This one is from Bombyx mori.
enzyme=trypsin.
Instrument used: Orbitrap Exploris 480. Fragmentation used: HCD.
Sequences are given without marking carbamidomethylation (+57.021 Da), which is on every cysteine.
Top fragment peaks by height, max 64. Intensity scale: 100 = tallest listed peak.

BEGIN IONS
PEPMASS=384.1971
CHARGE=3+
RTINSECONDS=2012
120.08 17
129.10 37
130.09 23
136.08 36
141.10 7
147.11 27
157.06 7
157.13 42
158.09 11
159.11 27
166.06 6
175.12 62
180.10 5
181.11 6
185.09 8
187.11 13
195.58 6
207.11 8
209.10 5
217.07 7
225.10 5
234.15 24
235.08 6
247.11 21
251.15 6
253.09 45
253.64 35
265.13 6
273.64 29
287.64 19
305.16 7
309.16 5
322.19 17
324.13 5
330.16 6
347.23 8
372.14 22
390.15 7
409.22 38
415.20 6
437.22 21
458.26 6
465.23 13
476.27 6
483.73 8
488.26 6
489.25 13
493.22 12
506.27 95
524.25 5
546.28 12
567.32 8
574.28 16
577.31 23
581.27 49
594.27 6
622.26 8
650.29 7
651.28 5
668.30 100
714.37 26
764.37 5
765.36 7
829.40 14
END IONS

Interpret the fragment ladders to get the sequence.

In neutral form, the 3+ precursor at m/z 384.1971 has a mass of 1149.569 Da.

y ions in order from the C-terminus, measured from water plus a proton (19.018):
y1 175.12: +156.10 = R
y3 409.22: +234.10 = possibly A + Y, or F + S, or H + P
y4 506.27: +97.05 = P
y5 577.31: +71.04 = A
y6 714.37: +137.06 = H
Delta (MH+ - last y): 436.21 = a gap (residues unknown)

The b series is read from the N-terminus and starts from a proton (1.007):
b ion 322.19: +321.18 = a gap (residues unknown)
b ion 437.22: +115.03 = D
b ion 574.28: +137.06 = H
b ion 829.40: +255.12 = a gap (residues unknown)
What is left from the last b ion to MH+ less water: 303.17 = possibly F + R

Joining the ladders at b 829.40 and y 409.22: 87.04 = S
Joining the ladders at b 829.40 and y 175.12: 147.06 = F

So far the sequence reads {321.18}DHAPSFR, with masses in place of the unread parts.

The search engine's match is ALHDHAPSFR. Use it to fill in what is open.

321.18 = ALH (calculated 321.180)
The peptide's calculated mass is 1149.568 Da.

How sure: secure, 99%
Peak identities: 120.08 = Imm-F | 157.13 = a2 | 158.09 = y1-NH3 | 175.12 = y1 | 181.11 = internal HA-CO | 185.09 = internal PS | 209.10 = internal HA | 225.10 = internal HD-CO | 251.15 = internal LH | 253.09 = internal HD | 253.64 = y4^2+ | 287.64 = b5^2+ | 305.16 = y2-NH3 | 322.19 = b3 | 324.13 = internal DHA | 390.15 = internal HDH | 409.22 = y3 | 415.20 = b8^2+ | 437.22 = b4 | 483.73 = y8^2+ | 488.26 = y4-H2O | 506.27 = y4 | 546.28 = a5 | 574.28 = b5 | 577.31 = y5 | 714.37 = y6 | 829.40 = b8